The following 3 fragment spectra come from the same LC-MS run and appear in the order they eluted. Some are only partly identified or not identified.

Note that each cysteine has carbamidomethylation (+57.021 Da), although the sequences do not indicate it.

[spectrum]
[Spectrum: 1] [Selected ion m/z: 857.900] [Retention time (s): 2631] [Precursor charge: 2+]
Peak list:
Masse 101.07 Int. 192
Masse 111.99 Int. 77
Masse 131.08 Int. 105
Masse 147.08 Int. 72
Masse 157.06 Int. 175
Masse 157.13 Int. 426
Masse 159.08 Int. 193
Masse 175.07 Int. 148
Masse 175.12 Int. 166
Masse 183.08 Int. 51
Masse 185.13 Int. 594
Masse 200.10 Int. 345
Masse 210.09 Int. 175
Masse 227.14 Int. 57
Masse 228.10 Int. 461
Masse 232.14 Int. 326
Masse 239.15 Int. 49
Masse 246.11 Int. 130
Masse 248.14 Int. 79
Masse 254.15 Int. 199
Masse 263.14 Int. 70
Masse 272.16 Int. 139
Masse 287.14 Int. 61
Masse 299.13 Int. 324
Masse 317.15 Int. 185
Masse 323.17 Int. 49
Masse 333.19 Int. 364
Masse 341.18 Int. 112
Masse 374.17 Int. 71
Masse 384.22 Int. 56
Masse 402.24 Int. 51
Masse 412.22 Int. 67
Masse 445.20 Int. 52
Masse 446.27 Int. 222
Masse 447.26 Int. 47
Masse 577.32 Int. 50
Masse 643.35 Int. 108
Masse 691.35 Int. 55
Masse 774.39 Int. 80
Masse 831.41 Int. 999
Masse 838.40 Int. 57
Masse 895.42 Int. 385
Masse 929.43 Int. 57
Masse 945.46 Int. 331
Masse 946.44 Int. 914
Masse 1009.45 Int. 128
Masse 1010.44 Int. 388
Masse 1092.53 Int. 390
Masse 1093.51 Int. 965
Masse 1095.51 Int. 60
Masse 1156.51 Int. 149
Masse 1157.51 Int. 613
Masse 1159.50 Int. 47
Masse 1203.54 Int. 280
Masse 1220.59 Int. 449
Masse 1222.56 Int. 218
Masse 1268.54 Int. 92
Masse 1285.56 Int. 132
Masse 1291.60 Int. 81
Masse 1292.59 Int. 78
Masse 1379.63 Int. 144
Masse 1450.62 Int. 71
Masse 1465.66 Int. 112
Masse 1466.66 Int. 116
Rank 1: IASSAQFN[Deamidated]GM[Oxidation]NMLTGR (very strong)
Chemical formula: C70H115N21O25S2
Calculated mass: 1713.7814 Da
Order taken from the database: I1-A2, S4-A5
Interpreted peaks:
y8-CH4SO+	831.41
y10-CH4SO+	1093.51
y9-CH4SO+	946.44
y10+	1157.51
b2+	185.13
ASS-H2O internal	228.10
a2+	157.13
y9+	1010.44
y8+	895.42
y3+	333.19
y2+	232.14
y4+	446.27
b3-H2O+	254.15
Q immonium	101.07
ASSA internal	317.15
y1+	175.12
b3+	272.16
y11+	1285.56
ASS internal	246.11
y14-CH4SO+	1466.66
b4-H2O+	341.18
b14-H2O+	1465.66
y11-NH3+	1268.54
y7-CH4SO+	774.39
SSAQ internal	374.17
b5-H2O+	412.22
SAQ internal	287.14
y7+	838.40
y6+	691.35
y5+	577.32

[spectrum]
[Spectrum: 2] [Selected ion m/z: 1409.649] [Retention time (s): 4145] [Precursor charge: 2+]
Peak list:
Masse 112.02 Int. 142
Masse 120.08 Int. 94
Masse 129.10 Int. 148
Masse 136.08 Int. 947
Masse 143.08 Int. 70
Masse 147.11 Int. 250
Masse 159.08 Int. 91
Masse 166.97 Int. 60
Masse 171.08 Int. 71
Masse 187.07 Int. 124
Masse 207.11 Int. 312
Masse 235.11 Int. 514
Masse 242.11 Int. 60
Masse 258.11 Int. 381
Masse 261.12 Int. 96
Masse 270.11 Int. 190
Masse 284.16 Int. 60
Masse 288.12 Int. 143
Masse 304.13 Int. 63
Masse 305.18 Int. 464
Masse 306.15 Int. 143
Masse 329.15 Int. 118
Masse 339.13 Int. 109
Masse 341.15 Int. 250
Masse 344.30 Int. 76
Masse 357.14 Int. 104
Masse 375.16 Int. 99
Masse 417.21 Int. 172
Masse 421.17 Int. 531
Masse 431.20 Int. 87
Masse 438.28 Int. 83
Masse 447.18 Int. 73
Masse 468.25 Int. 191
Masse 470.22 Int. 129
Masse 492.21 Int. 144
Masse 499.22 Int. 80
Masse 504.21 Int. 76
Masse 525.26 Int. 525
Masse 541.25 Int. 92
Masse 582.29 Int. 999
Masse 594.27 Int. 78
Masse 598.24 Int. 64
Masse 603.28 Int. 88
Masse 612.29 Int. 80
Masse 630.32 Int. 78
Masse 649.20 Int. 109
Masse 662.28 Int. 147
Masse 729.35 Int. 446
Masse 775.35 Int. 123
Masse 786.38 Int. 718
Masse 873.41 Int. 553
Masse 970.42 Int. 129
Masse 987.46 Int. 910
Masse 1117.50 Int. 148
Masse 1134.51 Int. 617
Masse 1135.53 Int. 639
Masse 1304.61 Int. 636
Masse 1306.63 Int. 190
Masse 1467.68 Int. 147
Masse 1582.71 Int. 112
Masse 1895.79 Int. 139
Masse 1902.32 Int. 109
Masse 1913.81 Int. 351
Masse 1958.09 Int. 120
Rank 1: YAADATSLIN[Deamidated]DDNFGIFNSGFGGYGTK via the M+2 peak (weak); or YAADATSLINDDNFGIFNSGFGGYGTK via the M+3 peak (very weak); or YAADATSLINDDN[Deamidated]FGIFNSGFGGYGTK via the M+2 peak (very weak)
Either deamidation, or the instrument picked a heavier isotope.
Interpreted peaks under the best match:
y6+	582.29
Y immonium	136.08
y10+	987.46
y8+	786.38
y13+	1304.61
y11+	1134.51
y9+	873.41
b4+	421.17
y5+	525.26
b2+	235.11
y3+	305.18
y7+	729.35
AAD internal	258.11
a2+	207.11
y1+	147.11
y4+	468.25
DAT-H2O internal	270.11
y1-H2O+	129.10
y11-NH3+	1117.50
b7-H2O+	662.28
b5+	492.21
DAT internal	288.12
b3+	306.15
y10-NH3+	970.42
AD internal	187.07
b8-H2O+	775.35
AADA internal	329.15
F immonium	120.08
GT internal	159.08
AA internal	143.08

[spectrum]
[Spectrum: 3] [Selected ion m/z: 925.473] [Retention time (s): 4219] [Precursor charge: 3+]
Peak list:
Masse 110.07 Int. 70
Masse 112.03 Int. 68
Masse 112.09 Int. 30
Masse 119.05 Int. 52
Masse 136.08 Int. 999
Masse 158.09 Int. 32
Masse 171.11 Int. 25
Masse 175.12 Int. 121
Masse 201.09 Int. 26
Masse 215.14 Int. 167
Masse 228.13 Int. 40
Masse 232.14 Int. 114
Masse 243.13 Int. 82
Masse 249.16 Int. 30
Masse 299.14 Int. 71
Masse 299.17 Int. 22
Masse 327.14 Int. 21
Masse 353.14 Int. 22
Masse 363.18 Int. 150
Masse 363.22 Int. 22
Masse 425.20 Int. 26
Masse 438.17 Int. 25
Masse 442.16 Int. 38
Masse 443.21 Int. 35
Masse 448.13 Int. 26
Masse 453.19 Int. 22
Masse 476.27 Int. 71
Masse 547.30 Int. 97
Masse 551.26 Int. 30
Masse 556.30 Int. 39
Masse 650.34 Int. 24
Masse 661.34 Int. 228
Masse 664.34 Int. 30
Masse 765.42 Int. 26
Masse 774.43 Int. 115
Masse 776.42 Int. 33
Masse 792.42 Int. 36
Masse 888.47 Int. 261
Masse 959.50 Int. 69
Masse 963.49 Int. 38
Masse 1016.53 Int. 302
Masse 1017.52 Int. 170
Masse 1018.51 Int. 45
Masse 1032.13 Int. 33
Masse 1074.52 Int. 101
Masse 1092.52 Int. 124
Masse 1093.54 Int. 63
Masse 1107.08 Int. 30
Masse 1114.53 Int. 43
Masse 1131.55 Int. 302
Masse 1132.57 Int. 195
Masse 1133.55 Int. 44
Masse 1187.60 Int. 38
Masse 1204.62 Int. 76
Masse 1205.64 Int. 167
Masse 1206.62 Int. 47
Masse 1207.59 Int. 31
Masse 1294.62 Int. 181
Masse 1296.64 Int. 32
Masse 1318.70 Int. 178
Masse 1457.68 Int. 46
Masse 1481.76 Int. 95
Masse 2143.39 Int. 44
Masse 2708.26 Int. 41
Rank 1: unknown

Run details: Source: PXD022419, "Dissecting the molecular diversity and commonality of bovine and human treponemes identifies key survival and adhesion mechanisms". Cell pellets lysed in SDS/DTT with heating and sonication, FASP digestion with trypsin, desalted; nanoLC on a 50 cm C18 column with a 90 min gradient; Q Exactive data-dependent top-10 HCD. Sample conditions: organism: Treponema pedis; material: cell pellet. The digesting enzyme was trypsin. Spectrometer: Q Exactive.